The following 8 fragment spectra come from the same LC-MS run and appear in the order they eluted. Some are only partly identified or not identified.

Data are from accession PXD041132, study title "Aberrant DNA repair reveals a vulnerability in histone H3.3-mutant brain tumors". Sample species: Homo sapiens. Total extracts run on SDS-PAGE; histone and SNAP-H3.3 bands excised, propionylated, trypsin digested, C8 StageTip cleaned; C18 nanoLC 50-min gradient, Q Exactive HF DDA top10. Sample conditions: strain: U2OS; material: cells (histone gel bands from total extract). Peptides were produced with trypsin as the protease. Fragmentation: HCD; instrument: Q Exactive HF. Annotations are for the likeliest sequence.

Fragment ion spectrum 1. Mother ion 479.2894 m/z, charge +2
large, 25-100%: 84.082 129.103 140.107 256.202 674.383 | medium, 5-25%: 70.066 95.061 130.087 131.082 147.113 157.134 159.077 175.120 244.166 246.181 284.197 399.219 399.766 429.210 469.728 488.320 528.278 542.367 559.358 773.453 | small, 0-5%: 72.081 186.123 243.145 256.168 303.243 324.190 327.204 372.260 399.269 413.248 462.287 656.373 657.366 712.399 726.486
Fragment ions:
y1 147.113
y2 246.181
y5 488.320
y6 559.358
y7 674.383
y8 773.453
b2 284.197
b7 712.399
y1-H2O 129.103
y1-NH3 130.087
y7-H2O 656.373
a1 157.134
a2 256.202
GK internal 186.123
GGK internal 243.145
imm. V 72.081
imm. K-NH3 84.082
ID: K[Propionyl]VDAGGKVK [0.90]
PTMs: propionylation on K1
Elemental formula: C42H76N12O13
Error: -1.3 ppm
Backbone bonds with an ion: 6 of 8
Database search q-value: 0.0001
Protein's organism: Homo sapiens

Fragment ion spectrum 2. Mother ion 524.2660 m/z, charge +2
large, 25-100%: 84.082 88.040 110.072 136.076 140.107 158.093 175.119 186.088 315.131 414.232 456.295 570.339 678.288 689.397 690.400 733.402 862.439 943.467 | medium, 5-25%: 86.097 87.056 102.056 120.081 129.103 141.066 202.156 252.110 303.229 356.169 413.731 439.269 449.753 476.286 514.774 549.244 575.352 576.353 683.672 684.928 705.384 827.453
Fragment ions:
y1 175.119
y3 456.295
y4 570.339
y5 733.402
y6 862.439
b2 186.088
b3 315.131
y3-NH3 439.269
a1 87.056
a2 158.093
imm. E 102.056
imm. Y 136.076
ID: NAEYNPK[Propionyl]R [0.90]
PTMs: propionylation on K7
Elemental formula: C45H70N14O15
Error: +2.8 ppm
Backbone bonds with an ion: 5 of 7
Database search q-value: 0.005

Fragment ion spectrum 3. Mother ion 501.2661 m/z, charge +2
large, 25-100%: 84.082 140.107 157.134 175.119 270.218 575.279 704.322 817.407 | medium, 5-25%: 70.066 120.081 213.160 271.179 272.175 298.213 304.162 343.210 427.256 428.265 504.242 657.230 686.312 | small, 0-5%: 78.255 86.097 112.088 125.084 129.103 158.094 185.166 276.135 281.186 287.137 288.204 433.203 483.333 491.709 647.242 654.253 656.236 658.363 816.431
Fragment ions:
y1 175.119
y2 304.162
y3 433.203
y4 504.242
y5 575.279
y6 704.322
y7 817.407
b2 298.213
b3 427.256
y1-NH3 158.094
y2-NH3 287.137
y6-H2O 686.312
b2-NH3 281.186
a1 157.134
a2 270.218
imm. L/I 86.097
imm. R-NH3 112.088
ID: K[Propionyl]LEAAEER [0.80] / [Propionyl]-KLEAAEER [0.10]

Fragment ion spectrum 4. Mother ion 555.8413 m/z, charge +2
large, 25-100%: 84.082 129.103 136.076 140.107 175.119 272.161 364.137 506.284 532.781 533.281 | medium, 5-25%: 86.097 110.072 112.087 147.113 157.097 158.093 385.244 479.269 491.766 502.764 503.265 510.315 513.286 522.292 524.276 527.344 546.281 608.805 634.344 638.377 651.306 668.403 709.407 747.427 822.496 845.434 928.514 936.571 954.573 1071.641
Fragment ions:
y1 175.119
y4 527.344
b2 272.161
b3 385.244
b8 936.571
y1-NH3 158.093
y4-NH3 510.315
y5-NH3 638.377
y6-NH3 709.407
y7-NH3 822.496
imm. L/I 86.097
imm. R-NH3 112.087
ID: SK[Propionyl]LAQPVRR [0.90]
PTMs: propionylation on K2
Elemental formula: C48H87N17O13
Error: +1.0 ppm
Backbone bonds with an ion: 4 of 8
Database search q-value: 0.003
Protein's organism: Homo sapiens

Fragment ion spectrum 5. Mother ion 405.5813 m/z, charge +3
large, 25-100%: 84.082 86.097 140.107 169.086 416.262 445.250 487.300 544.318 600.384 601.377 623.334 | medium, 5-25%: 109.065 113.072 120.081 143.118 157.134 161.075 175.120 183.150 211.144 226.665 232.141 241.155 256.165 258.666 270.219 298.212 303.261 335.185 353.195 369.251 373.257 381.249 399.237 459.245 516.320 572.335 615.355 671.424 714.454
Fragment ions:
y1 175.120
y2 232.141
y3 416.262
y4 487.300
y5 600.384
y6 671.424
b2 298.212
b3 445.250
b4 544.318
b5 615.355
y3-NH3 399.237
b3-CH4SO 381.249
a1 157.134
a2 270.219
a4 516.320
AK[Propionyl] internal 256.165
LAK[Propionyl] internal 369.251
imm. L/I 86.097
ID: K[Propionyl]LM[Oxidation]VALAK[Propionyl]GR [0.85]
PTMs: propionylation on K1, oxidation on M3 and propionylation on K8
Elemental formula: C54H99N15O14S
Error: +0.3 ppm
Backbone bonds with an ion: 8 of 9
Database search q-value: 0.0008

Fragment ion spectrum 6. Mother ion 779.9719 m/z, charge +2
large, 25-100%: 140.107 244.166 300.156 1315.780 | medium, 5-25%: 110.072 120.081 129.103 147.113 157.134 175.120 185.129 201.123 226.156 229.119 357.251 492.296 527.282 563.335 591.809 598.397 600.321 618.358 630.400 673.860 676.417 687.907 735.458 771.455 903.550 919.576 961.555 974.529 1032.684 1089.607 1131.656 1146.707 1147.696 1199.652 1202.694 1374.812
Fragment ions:
y1 147.113
y2 244.166
y3 357.251
y5 598.397
y6 735.458
y7 919.576
y9 1146.707
y10 2+ 630.400
y11 1374.812
y11 2+ 687.907
b2 185.129
b3 300.156
b5 527.282
b8 961.555
b9 1089.607
b10 1202.694
b11 1315.780
y1-H2O 129.103
y2-H2O 226.156
a2 157.134
precursor-NH3 2+ 771.455
LD-CO internal 201.123
LD internal 229.119
HQIL internal 492.296
LK[Propionyl]HQ internal 563.335
imm. H 110.072
ID: ALDLNLK[Propionyl]HQILPK [0.90]
PTMs: propionylation on K7
Elemental formula: C72H123N19O19
Error: +3.2 ppm
Backbone bonds with an ion: 11 of 12
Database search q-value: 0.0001
Protein's organism: Homo sapiens

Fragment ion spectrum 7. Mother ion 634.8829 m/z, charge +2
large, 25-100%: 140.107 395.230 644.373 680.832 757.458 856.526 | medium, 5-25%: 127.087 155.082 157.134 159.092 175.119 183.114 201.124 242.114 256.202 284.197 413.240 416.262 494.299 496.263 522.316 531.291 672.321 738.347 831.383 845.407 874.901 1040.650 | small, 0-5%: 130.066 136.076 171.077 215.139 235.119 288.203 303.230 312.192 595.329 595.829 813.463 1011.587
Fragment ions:
y1 175.119
y2 288.203
y3 416.262
y4 531.291
y5 644.373
y6 757.458
y7 856.526
y8 1040.650
b3 413.240
b3-H2O 395.230
b4-H2O 494.299
a2 201.124
VK[Propionyl]-CO internal 256.202
VK[Propionyl] internal 284.197
ID: EVK[Propionyl]VLLDQLR [0.90]
PTMs: propionylation on K3
Elemental formula: C57H101N15O17
Error: +1.0 ppm
Backbone bonds with an ion: 8 of 9
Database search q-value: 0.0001
Protein's organism: Homo sapiens

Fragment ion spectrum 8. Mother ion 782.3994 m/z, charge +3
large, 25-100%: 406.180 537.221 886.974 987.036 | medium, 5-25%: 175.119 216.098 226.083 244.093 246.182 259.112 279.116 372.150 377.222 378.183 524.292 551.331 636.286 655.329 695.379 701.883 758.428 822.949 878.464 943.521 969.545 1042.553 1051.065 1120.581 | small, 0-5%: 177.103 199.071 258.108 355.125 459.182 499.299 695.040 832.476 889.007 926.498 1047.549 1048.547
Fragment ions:
y1 175.119
y4 499.299
y8 2+ 551.331
y10 2+ 701.883
y11 2+ 758.428
y12 2+ 822.949
y13 2+ 886.974
y14 2+ 943.521
y15 2+ 987.036
y16 2+ 1051.065
b2 244.093
b3 372.150
b4 459.182
y13-NH3 2+ 878.464
y16-NH3 2+ 1042.553
b2-H2O 226.083
b3-NH3 355.125
a2 216.098
EQ internal 258.108
ID: NEQSLQEIWDYVK[Propionyl]RPNLR with an M+1 precursor [0.90]
PTMs: propionylation on K13
Elemental formula: C104H162N30O32
Backbone bonds with an ion: 10 of 17
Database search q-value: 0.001
Protein's organism: Homo sapiens